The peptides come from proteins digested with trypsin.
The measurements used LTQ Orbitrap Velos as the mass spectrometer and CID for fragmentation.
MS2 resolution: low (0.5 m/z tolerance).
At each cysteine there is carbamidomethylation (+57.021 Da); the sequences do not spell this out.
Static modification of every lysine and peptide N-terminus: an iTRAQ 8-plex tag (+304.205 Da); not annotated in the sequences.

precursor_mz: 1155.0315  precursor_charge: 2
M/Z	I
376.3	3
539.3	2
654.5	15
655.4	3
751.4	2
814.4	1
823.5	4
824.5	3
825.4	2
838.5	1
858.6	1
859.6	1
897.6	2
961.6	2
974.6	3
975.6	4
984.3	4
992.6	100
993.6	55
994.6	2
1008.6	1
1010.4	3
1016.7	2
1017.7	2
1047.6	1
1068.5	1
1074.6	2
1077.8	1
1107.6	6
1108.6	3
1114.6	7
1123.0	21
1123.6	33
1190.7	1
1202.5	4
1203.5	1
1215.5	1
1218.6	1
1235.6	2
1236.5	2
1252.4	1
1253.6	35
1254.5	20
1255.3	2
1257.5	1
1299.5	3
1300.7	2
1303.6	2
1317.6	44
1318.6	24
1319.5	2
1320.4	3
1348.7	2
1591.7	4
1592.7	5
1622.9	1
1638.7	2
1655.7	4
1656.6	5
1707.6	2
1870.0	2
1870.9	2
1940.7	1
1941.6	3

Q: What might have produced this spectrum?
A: AYDCM[Oxidation]LQDPGSFNFAPR (99%)

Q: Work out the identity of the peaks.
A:
751.4: y6
992.6: y9 +PGS
1107.6: y10 +D
1235.6: y11 +Q
1655.7: y14 +CM[Oxidation]L
376.3: b1 +A
654.5: b3 +YD
814.4: b4 +C
1202.5: b7 +M[Oxidation]LQ
1317.6: b8 +D
974.6: y9-H2O
975.6: y9-NH3
1299.5: b8-H2O
655.4: b3 M+1
993.6: y9 M+1
1108.6: y10 M+1
1203.5: b7 M+1
1236.5: y11 M+1
1318.6: b8 M+1
1656.6: y14 M+1

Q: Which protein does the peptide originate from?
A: Supervillin (Svil, A0A8I6GFU3, Rattus norvegicus), residues 2024 to 2040.

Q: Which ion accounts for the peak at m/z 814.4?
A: m/z 814.4 corresponds to b4, i.e. the first 4 residues (AYDC), charge 1+.

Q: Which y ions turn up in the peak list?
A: y6, y9, y10, y11 and y14.

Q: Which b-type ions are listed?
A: b1, b3, b4, b7 and b8.